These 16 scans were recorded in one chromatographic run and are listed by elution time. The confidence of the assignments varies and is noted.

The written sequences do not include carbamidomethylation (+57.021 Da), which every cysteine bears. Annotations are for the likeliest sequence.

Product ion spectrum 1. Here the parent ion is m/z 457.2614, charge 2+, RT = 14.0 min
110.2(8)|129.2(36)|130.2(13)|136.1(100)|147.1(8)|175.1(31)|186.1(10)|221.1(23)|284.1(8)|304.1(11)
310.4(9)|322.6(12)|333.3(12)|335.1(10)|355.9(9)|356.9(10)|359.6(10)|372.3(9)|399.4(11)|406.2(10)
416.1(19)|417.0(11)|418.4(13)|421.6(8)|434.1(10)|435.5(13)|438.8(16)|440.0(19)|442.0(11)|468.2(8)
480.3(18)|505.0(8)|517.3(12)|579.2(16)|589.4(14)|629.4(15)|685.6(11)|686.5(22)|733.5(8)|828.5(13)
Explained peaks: -
Possible sequences: unknown

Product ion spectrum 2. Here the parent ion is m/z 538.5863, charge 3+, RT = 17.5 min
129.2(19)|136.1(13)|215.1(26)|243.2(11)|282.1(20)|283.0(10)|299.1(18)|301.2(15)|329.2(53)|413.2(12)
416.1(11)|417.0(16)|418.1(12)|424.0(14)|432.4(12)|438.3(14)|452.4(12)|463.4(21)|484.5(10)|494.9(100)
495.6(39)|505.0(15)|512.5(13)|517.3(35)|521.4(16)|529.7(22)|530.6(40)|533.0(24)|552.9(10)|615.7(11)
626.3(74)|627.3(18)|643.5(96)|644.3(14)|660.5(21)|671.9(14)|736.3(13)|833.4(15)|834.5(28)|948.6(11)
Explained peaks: 329.2 y3 | 413.2 y7^2 | 494.9 y8^2 | 463.4 y11^3 | 626.3 b5 | 643.5 b10^2 | 671.9 b11^2 | 533.0 precursor-H2O^3 | 136.1 Imm-Y | 627.3 b5+i
Possible sequences:
1. [Gln->pyro-Glu]-QDRQDYPRQDGPR 75%

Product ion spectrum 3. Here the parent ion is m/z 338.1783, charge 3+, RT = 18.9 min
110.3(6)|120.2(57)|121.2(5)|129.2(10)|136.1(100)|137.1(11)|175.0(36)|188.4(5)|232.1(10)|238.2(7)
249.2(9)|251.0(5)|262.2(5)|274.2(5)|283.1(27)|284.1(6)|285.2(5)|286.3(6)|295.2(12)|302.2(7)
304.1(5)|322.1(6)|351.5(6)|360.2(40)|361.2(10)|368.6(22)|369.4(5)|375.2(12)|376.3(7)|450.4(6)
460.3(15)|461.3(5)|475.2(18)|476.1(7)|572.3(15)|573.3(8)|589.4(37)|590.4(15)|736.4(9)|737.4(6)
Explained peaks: 175.0 y1 | 232.1 y2 | 360.2 y3 | 475.2 y4 | 238.2 y4^2 | 589.4 y5 | 295.2 y5^2 | 736.4 y6 | 368.6 y6^2 | 450.4 y7^2 | 572.3 y5-NH3 | 249.2 a2 | 120.2 Imm-F | 136.1 Imm-Y | 361.2 y3+i | 476.1 y4+i | 590.4 y5+i
Possible sequences:
1. IYFNDKGR 98%

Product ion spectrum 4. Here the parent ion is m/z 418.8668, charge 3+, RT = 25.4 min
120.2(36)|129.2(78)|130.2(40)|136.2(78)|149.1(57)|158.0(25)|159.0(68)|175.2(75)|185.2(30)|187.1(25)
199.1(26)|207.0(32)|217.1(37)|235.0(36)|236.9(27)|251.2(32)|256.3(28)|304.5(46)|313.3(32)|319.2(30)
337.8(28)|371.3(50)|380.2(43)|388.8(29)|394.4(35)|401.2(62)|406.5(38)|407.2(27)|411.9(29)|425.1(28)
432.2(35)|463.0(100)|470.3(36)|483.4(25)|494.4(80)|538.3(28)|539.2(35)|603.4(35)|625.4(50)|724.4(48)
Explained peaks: 175.2 y1 | 401.2 y3 | 538.3 y4 | 625.4 y5 | 313.3 y5^2 | 406.5 y6^2 | 463.0 y7^2 | 158.0 y1-NH3 | 159.0 Imm-W
Possible sequences:
1. GGSEIWSHPER 95%

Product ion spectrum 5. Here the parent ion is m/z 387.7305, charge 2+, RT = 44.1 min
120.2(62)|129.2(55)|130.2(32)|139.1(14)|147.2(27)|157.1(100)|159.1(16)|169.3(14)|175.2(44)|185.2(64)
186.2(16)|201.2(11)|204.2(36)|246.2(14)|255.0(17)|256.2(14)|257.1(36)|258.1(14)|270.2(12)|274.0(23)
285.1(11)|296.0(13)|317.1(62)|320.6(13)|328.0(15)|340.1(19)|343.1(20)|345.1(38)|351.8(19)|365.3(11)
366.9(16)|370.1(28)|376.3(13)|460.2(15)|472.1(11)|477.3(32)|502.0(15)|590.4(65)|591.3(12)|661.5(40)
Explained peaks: 147.2 y1 | 204.2 y2 | 477.3 y4 | 590.4 y5 | 296.0 y5^2 | 661.5 y6 | 185.2 b2 | 129.2 y1-H2O | 157.1 a2 | 591.3 y5+i
Possible sequences:
1. LALCLGK 98%

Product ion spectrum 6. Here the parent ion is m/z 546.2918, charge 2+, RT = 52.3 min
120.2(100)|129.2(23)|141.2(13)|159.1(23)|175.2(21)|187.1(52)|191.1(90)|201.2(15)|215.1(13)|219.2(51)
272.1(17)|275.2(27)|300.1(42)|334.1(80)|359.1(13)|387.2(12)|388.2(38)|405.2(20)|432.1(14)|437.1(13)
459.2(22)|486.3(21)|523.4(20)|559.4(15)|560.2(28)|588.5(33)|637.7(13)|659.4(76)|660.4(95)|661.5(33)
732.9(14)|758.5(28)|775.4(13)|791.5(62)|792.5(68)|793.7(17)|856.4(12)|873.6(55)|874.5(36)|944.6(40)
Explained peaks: -
Possible sequences: not identified

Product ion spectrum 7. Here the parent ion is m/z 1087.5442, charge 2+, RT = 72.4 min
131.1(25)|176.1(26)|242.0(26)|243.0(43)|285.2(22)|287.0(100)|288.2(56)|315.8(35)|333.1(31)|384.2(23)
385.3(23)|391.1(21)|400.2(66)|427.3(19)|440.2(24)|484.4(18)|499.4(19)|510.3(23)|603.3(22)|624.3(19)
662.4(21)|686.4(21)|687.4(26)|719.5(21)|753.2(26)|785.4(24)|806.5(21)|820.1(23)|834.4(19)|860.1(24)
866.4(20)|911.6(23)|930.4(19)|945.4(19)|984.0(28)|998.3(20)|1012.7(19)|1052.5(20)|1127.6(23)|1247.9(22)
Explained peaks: -
Possible sequences: no peptide assigned

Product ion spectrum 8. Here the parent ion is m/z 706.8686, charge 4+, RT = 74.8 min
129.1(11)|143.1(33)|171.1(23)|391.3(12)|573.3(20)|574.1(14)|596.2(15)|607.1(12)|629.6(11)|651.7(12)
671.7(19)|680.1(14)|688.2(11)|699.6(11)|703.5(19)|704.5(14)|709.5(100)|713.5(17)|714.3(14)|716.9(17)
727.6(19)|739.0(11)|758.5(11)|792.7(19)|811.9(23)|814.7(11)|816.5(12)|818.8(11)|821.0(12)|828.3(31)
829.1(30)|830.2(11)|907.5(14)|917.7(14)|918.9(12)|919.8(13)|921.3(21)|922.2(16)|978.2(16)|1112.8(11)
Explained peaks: -
Possible sequences: no confident match

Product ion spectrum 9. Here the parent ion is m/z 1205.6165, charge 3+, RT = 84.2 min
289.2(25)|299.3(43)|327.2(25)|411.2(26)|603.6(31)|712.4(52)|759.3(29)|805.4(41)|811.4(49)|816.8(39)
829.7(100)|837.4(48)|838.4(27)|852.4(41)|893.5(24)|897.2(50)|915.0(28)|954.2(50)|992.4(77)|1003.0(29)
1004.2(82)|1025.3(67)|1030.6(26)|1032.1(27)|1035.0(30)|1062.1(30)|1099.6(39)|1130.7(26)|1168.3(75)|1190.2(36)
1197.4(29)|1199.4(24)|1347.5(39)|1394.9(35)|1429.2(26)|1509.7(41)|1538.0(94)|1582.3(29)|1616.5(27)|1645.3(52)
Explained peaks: 289.2 y2 | 837.4 y7 | 1099.6 y9 | 1616.5 y31^2 | 1168.3 y35^3 | 327.2 b4 | 1394.9 b15 | 915.0 b21-H2O^2 | 1025.3 y29^3 or y19-H2O^2 | 838.4 y7+i
Possible sequences:
1. IGGVGASGPINLTTRPGGAGLTINQNVFDGFQTDNR 60%

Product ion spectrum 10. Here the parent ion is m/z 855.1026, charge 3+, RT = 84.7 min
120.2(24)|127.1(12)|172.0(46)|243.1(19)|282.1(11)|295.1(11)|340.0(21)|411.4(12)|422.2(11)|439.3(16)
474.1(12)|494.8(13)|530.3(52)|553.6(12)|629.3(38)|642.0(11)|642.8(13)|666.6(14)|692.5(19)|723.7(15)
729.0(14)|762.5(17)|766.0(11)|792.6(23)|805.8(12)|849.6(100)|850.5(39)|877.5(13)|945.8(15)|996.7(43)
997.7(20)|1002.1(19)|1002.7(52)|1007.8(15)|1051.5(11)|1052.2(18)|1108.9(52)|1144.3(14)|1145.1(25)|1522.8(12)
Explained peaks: -
Possible sequences: no peptide assigned

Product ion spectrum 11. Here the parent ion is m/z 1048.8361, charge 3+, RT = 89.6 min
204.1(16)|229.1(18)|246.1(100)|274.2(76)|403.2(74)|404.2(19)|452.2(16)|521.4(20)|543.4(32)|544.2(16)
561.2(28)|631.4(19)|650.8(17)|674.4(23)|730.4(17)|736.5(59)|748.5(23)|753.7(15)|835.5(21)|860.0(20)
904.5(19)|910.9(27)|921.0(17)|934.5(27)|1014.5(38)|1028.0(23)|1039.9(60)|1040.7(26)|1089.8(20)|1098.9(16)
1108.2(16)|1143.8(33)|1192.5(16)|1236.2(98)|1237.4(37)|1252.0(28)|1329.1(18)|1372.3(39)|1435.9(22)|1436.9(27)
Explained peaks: -
Possible sequences: unidentified

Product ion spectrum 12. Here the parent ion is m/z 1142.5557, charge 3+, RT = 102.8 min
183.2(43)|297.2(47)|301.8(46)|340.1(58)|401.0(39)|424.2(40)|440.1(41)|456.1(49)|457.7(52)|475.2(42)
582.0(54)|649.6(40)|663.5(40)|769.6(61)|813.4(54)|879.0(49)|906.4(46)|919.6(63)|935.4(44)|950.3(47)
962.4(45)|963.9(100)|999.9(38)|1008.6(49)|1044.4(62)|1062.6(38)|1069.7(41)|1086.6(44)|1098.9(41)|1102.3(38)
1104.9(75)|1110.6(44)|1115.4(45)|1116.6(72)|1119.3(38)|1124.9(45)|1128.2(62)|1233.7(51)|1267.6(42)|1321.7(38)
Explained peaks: -
Possible sequences: unknown

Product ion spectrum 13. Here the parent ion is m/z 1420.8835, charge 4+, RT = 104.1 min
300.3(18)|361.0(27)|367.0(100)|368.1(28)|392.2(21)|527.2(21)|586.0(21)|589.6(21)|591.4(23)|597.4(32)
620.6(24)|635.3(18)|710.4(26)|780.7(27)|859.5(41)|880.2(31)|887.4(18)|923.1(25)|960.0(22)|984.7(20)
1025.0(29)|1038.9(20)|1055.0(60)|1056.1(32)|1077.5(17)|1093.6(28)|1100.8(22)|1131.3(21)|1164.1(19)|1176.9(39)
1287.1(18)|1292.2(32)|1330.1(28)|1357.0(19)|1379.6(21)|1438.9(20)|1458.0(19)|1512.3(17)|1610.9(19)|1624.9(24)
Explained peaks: -
Possible sequences: no reliable match

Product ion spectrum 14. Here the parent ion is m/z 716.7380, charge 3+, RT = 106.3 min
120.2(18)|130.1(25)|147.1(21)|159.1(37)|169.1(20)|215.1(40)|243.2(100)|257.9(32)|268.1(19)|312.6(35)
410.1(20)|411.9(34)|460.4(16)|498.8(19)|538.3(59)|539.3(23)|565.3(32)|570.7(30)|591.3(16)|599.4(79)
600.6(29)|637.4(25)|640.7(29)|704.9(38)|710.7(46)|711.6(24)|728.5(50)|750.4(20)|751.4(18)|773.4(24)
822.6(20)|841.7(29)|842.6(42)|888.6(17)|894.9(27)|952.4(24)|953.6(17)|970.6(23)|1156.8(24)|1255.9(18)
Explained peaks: -
Possible sequences: unassigned

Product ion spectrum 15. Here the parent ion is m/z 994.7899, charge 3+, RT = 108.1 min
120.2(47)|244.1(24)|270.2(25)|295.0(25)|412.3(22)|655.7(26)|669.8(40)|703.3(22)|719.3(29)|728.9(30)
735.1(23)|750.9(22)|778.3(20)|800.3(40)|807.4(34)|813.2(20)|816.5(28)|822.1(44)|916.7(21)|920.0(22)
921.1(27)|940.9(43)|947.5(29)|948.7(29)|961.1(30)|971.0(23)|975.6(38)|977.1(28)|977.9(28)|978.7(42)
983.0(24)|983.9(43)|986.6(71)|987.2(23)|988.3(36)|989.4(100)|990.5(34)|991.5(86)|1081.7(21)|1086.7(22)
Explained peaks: -
Possible sequences: no confident match

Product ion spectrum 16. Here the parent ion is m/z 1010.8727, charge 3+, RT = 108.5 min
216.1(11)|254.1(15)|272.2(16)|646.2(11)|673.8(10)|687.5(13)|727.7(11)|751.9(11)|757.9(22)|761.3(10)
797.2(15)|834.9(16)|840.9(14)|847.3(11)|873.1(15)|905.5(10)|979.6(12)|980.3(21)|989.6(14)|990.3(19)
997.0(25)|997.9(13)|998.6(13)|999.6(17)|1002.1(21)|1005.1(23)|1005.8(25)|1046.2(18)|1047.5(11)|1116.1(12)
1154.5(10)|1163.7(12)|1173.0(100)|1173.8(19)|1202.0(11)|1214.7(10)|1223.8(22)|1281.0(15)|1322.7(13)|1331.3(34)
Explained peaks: 1214.7 y11 | 989.6 y18^2 | 1046.2 y19^2 | 1173.0 y22^2 | 272.2 b3 | 687.5 b7 | 1154.5 b12 | 1163.7 y22-H2O^2 | 254.1 b3-H2O | 1005.1 precursor-H2O^3
Possible sequences:
1. GITVTNTPGVLTEDTADMTMALILAVARR 90%

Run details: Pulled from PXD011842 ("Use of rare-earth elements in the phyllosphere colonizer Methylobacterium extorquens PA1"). Species of origin: Methylorubrum extorquens PA1. Conditions of this sample: strain: PA1; material: bacterial cells. Proteins were subjected to digestion with trypsin. Instrument: Orbitrap Fusion (fragmentation by HCD). Fragment tolerance: 0.5 m/z.